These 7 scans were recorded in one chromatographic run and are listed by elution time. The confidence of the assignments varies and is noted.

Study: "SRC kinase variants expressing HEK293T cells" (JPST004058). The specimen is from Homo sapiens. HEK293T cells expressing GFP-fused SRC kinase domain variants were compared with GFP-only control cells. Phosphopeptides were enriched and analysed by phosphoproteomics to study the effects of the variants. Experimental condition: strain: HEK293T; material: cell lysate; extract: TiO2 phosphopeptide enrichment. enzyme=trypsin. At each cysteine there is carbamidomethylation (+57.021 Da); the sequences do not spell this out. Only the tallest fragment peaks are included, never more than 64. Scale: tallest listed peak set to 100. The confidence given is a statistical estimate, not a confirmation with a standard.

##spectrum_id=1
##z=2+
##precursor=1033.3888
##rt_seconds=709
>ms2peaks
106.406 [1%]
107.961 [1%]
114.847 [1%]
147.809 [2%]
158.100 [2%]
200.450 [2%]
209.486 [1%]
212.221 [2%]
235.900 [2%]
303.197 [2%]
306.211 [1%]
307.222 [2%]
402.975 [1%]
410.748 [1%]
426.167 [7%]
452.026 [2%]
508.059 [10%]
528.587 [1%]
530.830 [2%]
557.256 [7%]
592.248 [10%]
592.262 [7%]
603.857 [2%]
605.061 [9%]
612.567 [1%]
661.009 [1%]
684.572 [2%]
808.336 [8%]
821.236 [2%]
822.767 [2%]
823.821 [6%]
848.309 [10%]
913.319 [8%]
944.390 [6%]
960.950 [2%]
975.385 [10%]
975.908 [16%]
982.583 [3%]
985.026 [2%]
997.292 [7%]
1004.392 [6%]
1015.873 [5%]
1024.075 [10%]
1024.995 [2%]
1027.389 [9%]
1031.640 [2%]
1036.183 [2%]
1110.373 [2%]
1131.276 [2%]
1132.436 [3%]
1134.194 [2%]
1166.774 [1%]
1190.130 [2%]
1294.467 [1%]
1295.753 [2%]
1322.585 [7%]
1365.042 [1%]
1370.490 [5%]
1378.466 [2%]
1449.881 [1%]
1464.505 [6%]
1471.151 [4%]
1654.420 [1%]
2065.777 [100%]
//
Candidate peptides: {"EIQSGSSSS[Phospho]DAEESSEDNK": "25%", "EIQSGSSS[Phospho]SDAEESSEDNK": "20%", "EIQSGSS[Phospho]SSDAEESSEDNK": "10%"}
Identified fragments, assuming the first: {"592.262": "y5", "808.336": "y7", "1464.505": "y13", "848.309": "y16(2+)", "1370.490": "b13-NH3", "2065.777": "precursor"}

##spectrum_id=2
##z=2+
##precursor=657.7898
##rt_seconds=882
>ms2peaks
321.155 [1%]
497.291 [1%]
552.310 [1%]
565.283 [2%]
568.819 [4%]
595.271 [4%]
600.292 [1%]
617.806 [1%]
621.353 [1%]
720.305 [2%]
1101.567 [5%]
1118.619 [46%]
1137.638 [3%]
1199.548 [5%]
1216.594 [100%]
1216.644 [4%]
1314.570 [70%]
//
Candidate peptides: {"DGLPRT[Phospho]PS[Phospho]RR": "60%"}
Identified fragments: {"595.271": "y4", "1199.548": "y9", "720.305": "b6", "497.291": "y4-H3PO4", "1101.567": "y9-H3PO4", "1314.570": "precursor"}

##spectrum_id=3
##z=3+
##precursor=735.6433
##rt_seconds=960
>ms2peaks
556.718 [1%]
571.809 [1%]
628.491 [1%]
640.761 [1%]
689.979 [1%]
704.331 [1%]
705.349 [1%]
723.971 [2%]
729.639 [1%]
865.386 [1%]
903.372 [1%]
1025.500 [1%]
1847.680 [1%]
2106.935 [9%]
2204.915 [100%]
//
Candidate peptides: {"NSS[Phospho]RDSGRGDSVSDSGSDALR": "15%", "NS[Phospho]SRDSGRGDSVSDSGSDALR": "15%", "NSSRDS[Phospho]GRGDSVSDSGSDALR": "15%", "NSSRDSGRGDSVS[Phospho]DSGSDALR": "5%"}
Identified fragments, assuming the first: {"705.349": "y7", "556.718": "b10(2+)", "640.761": "b12-H2O(2+)", "729.639": "precursor-H2O(3+)", "2204.915": "precursor"}

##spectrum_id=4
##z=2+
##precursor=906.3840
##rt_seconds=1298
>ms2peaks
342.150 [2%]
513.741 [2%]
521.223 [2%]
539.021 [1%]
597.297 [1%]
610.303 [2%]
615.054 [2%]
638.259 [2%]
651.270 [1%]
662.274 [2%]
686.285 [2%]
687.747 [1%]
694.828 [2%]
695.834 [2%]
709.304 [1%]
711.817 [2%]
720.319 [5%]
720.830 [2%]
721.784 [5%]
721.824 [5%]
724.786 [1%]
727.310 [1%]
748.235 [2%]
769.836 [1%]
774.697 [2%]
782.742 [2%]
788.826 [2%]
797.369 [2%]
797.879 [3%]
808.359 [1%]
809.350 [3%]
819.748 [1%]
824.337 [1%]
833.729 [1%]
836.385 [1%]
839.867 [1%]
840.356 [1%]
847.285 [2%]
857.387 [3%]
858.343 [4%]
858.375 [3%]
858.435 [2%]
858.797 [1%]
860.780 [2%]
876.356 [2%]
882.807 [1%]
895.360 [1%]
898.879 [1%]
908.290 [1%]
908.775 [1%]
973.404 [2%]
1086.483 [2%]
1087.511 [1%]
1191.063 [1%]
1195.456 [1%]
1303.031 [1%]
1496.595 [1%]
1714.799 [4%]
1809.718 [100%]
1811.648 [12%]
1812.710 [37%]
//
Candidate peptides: {"ENEPQQM[Oxidation]VS[Phospho]PSNSLR": "45%", "ENEPQQM[Oxidation]VSPS[Phospho]NSLR": "10%", "ENEPQQM[Oxidation]VSPSNS[Phospho]LR": "5%"}
Identified fragments, assuming the first: {"840.356": "y7", "1086.483": "y9", "720.319": "y12(2+)", "711.817": "y12-NH3(2+)", "857.387": "precursor-H3PO4(2+)"}

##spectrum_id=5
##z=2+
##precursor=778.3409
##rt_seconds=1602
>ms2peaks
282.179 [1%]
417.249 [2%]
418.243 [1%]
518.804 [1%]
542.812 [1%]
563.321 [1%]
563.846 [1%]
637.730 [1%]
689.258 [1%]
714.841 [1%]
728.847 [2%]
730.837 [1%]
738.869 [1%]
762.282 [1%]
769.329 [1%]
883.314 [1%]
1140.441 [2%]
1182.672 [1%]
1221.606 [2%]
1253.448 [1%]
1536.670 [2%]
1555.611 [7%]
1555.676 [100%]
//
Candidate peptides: {"[Gln->pyro-Glu]-QTPS[Phospho]REYVDLER": "30%", "[Gln->pyro-Glu]-QT[Phospho]PSREYVDLER": "25%"}
Identified fragments, assuming the first: {"417.249": "y3", "762.282": "b6", "769.329": "precursor-H2O(2+)", "1555.676": "precursor"}

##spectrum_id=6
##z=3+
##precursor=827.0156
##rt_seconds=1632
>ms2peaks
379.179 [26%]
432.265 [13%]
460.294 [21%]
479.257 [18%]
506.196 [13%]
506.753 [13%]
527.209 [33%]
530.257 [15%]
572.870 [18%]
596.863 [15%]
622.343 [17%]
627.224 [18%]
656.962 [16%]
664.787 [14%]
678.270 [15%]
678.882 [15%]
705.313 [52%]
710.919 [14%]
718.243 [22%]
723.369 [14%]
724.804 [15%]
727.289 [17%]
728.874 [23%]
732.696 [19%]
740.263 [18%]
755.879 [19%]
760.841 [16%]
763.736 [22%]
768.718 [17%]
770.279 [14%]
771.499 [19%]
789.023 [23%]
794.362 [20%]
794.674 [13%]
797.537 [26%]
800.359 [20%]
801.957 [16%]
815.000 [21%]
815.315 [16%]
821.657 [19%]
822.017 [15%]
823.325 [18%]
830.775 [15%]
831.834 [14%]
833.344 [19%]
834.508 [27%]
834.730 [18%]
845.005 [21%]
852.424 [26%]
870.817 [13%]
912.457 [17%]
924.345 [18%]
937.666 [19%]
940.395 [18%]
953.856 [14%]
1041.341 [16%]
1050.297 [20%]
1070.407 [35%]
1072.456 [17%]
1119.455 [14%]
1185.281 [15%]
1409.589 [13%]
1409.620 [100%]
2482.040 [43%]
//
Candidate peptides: {"SRSES[Phospho]DLSQPESDEEGYALSGR": "30%", "S[Phospho]RSESDLSQPESDEEGYALSGR": "30%", "SRS[Phospho]ESDLSQPESDEEGYALSGR": "25%"}
From protein: Probable E3 ubiquitin-protein ligase HERC1 (HERC1, Q15751)
Identified fragments, assuming the first: {"432.265": "y4", "723.369": "y7", "852.424": "y8", "1409.620": "y13", "705.313": "y13(2+)", "627.224": "b5", "1070.407": "b9", "760.841": "y14-NH3(2+)", "379.179": "b7-H3PO4(2+)", "924.345": "b8-H2O", "794.362": "precursor-H3PO4(3+)"}

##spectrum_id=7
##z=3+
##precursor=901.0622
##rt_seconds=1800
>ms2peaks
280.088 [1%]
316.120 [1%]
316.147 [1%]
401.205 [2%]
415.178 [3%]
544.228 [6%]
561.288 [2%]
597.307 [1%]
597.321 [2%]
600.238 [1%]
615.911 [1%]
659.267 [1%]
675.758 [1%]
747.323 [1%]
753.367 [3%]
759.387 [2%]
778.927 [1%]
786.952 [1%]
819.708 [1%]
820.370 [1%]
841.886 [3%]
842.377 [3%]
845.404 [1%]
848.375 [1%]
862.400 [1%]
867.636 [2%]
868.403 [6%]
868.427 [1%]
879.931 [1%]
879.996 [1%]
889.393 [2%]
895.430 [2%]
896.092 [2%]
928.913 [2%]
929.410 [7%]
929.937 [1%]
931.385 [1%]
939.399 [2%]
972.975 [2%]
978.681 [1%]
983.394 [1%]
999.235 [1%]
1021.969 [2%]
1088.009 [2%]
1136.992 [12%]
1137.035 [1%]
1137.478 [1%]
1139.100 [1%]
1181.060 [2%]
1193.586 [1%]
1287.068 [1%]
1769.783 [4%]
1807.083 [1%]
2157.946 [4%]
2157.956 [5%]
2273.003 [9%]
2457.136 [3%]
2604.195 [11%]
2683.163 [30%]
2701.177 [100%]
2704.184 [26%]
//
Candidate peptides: {"EDALDDSVSSSS[Phospho]VHASPLASS[Phospho]PVRK": "30%", "EDALDDSVSSS[Phospho]SVHASPLASS[Phospho]PVRK": "20%", "EDALDDSVSSSSVHAS[Phospho]PLASS[Phospho]PVRK": "15%", "EDALDDSVSSSS[Phospho]VHASPLAS[Phospho]SPVRK": "5%"}
Identified fragments, assuming the first: {"753.367": "y6", "561.288": "y10(2+)", "841.886": "y15(2+)", "1769.783": "y16", "928.913": "y17(2+)", "1021.969": "y19(2+)", "2157.956": "y20", "2273.003": "y21", "1136.992": "y21(2+)", "2457.136": "y23", "819.708": "y23(3+)", "316.120": "b3", "544.228": "b5", "939.399": "b18(2+)", "879.931": "y17-H3PO4(2+)", "972.975": "y19-H3PO4(2+)", "1088.009": "y21-H3PO4(2+)", "868.403": "precursor-H3PO4(3+)", "2701.177": "precursor"}